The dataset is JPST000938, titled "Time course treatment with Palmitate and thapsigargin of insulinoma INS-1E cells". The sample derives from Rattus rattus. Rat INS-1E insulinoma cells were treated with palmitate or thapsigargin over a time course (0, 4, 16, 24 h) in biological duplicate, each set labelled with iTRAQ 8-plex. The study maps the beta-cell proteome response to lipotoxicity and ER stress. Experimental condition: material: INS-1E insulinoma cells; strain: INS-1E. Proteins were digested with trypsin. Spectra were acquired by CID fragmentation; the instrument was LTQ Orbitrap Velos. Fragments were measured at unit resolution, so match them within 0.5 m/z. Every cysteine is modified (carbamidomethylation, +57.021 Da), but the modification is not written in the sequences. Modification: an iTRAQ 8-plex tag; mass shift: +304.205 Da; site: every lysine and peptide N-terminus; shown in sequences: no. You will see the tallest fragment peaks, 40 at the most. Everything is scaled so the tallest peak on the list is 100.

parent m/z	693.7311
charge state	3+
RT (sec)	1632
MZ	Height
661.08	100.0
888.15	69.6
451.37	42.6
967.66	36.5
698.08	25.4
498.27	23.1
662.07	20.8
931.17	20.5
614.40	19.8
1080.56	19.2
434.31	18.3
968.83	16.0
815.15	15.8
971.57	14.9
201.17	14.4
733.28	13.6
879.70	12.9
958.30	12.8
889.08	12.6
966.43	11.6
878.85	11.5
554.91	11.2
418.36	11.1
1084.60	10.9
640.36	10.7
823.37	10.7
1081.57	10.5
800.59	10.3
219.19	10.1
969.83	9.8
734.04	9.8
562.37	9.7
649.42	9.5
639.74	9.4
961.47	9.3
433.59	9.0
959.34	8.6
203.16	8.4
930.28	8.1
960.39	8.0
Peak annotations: 451.37: y1 +K, 614.40: y2 +Y, 800.59: y4 +DA, 971.57: y6 +GN, 1084.60: y7 +L, 823.37: y9^2+ +KE, 434.31: b1 +E, 498.27: b3^2+ +KE, 554.91: b4^2+ +L, 640.36: b6^2+ +GN, 698.08: b7^2+ +D, 815.15: b9^2+ +AY, 967.66: a3
ID: EKELGNDAYK, 99%
Calculated mass: 2078.1776 Da | Mass error: -2.9 ppm | Source protein: Stress-induced-phosphoprotein 1 (Stip1, O35814) | Protein positions: 228-237 | Measured neutral mass: 2078.171 Da